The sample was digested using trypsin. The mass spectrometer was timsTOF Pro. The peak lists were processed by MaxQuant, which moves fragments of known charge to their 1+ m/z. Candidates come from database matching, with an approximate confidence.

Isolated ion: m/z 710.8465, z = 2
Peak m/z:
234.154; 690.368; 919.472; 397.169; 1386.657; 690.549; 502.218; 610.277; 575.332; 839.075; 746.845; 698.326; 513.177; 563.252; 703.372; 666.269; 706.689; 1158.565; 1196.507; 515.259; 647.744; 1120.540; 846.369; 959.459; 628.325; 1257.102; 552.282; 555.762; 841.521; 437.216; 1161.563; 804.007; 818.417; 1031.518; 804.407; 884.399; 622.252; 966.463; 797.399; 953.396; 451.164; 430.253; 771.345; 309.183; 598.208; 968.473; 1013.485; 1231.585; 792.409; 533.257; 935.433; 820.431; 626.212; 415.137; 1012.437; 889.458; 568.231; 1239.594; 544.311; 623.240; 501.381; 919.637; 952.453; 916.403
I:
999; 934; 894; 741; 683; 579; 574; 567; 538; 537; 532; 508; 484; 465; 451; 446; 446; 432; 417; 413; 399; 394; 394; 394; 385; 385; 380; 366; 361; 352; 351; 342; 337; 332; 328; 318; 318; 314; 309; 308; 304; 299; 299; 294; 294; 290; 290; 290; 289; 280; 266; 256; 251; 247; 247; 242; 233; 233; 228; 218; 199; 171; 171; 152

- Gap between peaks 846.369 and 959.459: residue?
  They sit 113.090 apart, and that matches leucine or isoleucine (L/I) (residue mass 113.084).

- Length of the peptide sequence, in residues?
  13 residues.

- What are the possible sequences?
  1. TSANQTQDLIDSK 0.99

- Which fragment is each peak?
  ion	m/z
b5	502.218
y9-H2O++	515.259
y5	575.332
y6	690.368
y7	818.417
b8	846.369
y8	919.472
b9	959.459
y10	1161.563

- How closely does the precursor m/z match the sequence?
  By calculation the m/z is 710.8494, which means an error of -4.0 ppm.

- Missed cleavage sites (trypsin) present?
  There are none.

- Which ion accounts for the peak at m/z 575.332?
  Peak at m/z 575.332, assigned y5: the last 5 residues (LIDSK), charge 1+.